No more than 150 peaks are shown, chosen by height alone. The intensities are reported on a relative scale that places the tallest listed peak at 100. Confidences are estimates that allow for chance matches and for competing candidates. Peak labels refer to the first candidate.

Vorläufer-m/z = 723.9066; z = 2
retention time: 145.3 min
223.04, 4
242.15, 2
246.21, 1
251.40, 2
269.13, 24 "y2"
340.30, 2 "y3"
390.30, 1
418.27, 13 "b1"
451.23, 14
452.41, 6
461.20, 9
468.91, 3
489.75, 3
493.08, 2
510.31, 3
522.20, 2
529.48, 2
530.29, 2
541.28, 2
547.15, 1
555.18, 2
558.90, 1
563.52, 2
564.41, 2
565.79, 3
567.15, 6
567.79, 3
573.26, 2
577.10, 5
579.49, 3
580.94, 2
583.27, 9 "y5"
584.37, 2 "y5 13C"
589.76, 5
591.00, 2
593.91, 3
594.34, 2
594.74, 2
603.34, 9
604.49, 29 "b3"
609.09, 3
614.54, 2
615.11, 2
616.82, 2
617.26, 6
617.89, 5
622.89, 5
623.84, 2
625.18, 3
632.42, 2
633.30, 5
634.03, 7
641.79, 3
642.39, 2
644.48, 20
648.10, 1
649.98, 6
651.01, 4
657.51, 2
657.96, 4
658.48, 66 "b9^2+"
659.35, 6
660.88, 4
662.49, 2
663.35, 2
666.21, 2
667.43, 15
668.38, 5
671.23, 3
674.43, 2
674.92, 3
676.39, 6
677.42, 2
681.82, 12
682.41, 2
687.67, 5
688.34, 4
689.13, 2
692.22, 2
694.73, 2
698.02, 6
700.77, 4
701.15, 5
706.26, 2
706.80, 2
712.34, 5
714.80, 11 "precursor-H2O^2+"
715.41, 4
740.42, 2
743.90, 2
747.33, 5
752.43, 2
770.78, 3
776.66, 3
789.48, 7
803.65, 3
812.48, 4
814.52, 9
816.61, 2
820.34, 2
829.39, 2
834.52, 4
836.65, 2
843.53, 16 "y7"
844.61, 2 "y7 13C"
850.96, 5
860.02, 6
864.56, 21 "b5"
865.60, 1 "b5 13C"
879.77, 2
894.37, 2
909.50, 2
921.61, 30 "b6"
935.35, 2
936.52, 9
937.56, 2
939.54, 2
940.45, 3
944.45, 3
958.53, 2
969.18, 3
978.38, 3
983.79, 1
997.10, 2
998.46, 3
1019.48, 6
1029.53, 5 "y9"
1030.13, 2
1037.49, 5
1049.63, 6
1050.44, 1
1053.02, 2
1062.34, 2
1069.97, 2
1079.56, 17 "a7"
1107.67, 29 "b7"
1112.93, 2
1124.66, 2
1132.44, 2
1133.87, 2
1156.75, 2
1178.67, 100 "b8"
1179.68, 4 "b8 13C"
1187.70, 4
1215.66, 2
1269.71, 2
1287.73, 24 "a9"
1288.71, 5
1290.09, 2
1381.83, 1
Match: (tmtpro)-LADLFGWAHL (99%)
Chemical formula: C64[13C]7H104N14[15N]2O16; Intensity explained: 47%; Backbone bonds with an ion: 7 of 9; Protein: Gamma-adducin (Add3, Q9QYB5); Location: 147-156; Species: Mus musculus; Precursor neutral mass: 1445.799 Da; Specificity: one end was not made by the enzyme

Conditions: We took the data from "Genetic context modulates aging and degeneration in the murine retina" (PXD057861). The sample was prepared from Mus musculus. Conditions of this sample: material: retina; mixed conditions: nine mouse strains at 4, 12 and 18 months, both sexes, plus pooled carrier channel. The digesting enzyme was trypsin. Note that the data were acquired on Orbitrap Eclipse with CID fragmentation. The fragment scans are low resolution (about ±0.5 m/z).